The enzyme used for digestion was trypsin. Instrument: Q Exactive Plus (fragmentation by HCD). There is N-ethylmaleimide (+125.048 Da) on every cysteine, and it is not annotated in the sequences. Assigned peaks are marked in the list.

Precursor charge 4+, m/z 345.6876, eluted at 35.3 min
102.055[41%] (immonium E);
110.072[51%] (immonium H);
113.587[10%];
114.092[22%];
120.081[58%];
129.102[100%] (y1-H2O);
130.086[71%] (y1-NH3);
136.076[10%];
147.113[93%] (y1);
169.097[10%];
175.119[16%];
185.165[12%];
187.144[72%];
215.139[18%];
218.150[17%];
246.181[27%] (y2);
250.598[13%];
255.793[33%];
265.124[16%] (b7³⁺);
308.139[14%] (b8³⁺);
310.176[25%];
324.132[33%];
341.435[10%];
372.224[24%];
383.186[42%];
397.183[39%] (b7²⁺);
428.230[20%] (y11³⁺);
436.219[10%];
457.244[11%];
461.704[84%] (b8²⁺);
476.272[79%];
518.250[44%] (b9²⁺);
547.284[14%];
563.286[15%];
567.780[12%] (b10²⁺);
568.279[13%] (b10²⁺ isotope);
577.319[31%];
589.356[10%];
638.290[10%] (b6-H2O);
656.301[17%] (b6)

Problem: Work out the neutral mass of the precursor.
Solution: The neutral mass is 1378.721 Da, from (m/z − 1.00728) × 4.

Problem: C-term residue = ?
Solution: Lysine, i.e. K.

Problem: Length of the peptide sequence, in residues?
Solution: 12 residues in total.

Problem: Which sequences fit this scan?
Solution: PREEGSHELVVK
Posterior probability: 0.99
Alternatives: none